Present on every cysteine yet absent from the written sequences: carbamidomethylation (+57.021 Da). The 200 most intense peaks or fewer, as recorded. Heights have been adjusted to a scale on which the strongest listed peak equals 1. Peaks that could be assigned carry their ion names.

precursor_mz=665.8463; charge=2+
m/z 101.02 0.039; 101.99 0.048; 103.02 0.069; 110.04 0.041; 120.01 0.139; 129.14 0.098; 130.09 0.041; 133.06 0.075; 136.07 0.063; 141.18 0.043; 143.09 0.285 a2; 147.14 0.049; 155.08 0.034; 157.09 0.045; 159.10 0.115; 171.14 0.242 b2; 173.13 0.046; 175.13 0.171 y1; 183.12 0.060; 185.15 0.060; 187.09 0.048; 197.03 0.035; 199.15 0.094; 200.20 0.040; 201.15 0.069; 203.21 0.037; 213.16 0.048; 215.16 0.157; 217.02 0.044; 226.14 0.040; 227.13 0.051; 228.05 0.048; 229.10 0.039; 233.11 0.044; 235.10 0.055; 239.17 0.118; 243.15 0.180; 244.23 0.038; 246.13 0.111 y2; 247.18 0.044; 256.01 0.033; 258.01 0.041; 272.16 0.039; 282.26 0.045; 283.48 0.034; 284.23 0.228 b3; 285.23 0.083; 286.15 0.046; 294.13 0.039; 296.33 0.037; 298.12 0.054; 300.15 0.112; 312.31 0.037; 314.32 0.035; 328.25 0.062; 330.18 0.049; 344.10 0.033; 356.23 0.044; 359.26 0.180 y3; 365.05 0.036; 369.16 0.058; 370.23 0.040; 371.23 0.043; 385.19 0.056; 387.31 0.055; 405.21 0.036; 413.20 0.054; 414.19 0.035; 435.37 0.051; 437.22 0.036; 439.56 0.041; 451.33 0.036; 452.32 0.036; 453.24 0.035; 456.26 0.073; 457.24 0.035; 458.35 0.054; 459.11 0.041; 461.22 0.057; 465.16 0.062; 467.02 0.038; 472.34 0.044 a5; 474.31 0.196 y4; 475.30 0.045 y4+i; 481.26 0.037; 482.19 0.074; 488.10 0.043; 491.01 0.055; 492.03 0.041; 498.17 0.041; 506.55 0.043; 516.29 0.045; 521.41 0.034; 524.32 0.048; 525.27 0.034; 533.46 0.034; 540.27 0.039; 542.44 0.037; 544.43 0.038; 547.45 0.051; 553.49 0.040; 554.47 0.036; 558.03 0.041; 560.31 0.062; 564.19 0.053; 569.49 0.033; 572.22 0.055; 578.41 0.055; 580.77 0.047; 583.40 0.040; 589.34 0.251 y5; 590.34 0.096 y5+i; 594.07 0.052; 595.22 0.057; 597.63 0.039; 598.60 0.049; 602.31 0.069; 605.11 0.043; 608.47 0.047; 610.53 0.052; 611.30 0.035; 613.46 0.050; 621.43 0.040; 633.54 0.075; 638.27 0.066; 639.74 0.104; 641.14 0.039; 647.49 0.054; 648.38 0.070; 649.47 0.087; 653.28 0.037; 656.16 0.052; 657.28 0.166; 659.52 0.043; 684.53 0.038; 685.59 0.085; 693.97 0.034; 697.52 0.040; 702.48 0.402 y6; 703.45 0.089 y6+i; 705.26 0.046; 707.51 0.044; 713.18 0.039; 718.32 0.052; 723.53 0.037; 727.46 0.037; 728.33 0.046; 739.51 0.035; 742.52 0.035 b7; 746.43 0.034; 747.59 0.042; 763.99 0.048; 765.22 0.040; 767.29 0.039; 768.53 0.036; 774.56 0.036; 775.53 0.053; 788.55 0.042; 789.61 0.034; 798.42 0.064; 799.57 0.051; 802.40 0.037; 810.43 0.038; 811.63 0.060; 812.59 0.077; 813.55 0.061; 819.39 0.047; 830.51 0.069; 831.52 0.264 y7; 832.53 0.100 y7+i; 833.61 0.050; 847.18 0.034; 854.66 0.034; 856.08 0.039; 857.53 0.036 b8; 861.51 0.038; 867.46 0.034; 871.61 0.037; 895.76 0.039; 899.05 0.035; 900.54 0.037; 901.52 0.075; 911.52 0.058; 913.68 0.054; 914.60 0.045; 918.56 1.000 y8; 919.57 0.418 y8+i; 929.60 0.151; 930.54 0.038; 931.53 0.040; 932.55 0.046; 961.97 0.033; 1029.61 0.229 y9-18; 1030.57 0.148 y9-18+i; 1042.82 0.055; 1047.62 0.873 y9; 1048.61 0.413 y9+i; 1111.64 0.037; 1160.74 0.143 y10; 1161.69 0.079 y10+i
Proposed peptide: GLIESEIDDIAR
Posterior probability: 0.99
Elemental formula: C56H95N15O22; Calculated mass: 1329.6776 Da; Precursor mass error: +0.3 ppm; Matched intensity: 40%; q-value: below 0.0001; Species: Toxoplasma gondii; Order not fixed by the main ion series: G1-L2

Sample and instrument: Sample source (organism): Toxoplasma gondii. Cryo-EM structures of the Toxoplasma gondii conoid complexes were determined and conoid proteins identified. Proteomics of isolated conoid preparations (gel-separated, pooled sections) supported protein identification; a single run is deposited. The digestion used trypsin. Measurements were performed with Orbitrap Eclipse as the instrument. Fragment tolerance: 0.5 m/z.